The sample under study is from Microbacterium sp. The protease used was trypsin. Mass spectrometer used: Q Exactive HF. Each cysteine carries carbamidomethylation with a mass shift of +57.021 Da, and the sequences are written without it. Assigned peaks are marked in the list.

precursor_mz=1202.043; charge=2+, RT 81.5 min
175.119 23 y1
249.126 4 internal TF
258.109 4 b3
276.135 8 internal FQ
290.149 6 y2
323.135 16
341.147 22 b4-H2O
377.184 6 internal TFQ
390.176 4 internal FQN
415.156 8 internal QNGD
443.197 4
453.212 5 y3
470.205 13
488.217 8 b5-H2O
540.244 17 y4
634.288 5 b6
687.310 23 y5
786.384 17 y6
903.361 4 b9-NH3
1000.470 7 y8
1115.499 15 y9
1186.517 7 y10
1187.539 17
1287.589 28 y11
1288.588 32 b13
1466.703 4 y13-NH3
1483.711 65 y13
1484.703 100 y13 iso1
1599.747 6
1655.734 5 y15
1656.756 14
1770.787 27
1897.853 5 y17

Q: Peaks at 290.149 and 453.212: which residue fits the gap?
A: That is a gap of 163.063, so it matches tyrosine (Y) (residue mass 163.063).

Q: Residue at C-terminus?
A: R, that is, arginine.

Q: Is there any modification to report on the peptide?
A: The answer is no.

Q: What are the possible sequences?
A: EGATFQNGDPVTADDVVFSYDR
Est. probability: 99%

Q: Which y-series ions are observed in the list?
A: y1, y2, y3, y4, y5, y6, y8, y9, y10, y11, y13, y15 and y17.